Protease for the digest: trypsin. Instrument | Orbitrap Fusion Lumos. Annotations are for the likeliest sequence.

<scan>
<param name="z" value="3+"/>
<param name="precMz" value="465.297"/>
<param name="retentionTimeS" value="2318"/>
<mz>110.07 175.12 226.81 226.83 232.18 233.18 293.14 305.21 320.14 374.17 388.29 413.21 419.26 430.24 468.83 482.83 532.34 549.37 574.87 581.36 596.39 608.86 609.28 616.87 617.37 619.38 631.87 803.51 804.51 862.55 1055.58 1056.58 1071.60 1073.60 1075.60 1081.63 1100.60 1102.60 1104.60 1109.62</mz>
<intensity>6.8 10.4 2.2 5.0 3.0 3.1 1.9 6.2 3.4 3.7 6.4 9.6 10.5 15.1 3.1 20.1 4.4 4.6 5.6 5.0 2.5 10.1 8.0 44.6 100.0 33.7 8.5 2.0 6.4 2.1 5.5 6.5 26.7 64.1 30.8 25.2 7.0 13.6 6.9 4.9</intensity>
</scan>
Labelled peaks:
y1: 175.12
tag ion: 305.21
y4-17: 413.21
b1: 419.26
y4: 430.24
b3^2+: 482.83
b2: 532.34
b5^2+: 574.87
y5: 862.55
Ranking:
1) (tmtpro)-NLK(tmtpro)PSAR (very likely, 90%)
Mods: a TMTpro tag on the N-terminus and a TMTpro tag on K3
Molecular formula: C49[13C]14H110N14[15N]4O16
Matched intensity: 16%
Backbone bonds with an ion: 5 of 6
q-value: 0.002
Residues the ladder does not order: P4-S5